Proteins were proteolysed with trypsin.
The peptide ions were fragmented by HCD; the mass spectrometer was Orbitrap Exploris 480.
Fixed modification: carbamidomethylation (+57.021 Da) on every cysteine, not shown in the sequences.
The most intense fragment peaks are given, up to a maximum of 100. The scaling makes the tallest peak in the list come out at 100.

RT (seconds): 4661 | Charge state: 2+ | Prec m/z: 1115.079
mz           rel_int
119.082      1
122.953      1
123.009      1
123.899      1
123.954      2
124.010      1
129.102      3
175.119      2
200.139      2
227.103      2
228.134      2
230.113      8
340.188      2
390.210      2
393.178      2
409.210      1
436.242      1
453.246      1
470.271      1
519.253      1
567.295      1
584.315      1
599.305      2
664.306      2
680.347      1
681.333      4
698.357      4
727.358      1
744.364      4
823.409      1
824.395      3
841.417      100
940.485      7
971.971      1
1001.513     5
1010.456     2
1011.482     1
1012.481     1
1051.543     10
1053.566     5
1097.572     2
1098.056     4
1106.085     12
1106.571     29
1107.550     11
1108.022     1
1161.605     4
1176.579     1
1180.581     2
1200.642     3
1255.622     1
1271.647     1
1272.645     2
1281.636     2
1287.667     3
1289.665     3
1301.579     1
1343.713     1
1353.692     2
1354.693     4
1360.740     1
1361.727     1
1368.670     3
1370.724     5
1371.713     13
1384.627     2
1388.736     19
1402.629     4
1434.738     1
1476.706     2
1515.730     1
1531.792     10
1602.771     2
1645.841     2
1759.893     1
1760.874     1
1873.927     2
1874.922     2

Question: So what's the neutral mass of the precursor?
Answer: 2228.143 Da, calculated as (m/z − 1.00728) × 2.

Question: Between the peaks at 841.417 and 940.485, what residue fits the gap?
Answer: A difference of 99.068 is observed; it matches valine (V), residue mass 99.068.

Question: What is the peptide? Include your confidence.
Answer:
1. QVKNNNPFSFLVPPQESQR	99%

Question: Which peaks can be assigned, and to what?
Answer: 175.12 y1, 200.14 a2, 228.13 b2, 390.21 y3, 453.25 b4-NH3, 470.27 b4, 519.25 y4, 584.32 b5, 680.35 b6-H2O, 681.33 b6-NH3, 698.36 b6, 744.36 y6, 824.40 y7-NH3, 841.42 y7, 940.49 y8, 1001.51 y17^2, 1012.48 b9-NH3, 1053.57 y9, 1106.57 precursor-NH3^2, 1176.58 b10, 1200.64 y10, 1271.65 b11-H2O, 1272.65 b11-NH3, 1287.67 y11, 1289.67 b11, 1360.74 a12, 1370.72 b12-H2O, 1371.71 b12-NH3, 1388.74 b12, 1434.74 y12, 1531.79 y13, 1645.84 y14, 1873.93 y16, 1874.92 y16 M+1
Probable second peptide in the scan: TQYPSSGSHDQLTPELSFSTEPNLQYTSTK (3+), giving 230.11 b2, 393.18 b3, 436.24 y4, 599.31 y5, 727.36 y6, 1051.54 y9, 1180.58 y10, 1281.64 y11, 1301.58 b12, 1368.67 y12, 1402.63 b13, 1515.73 y13, 1602.77 y14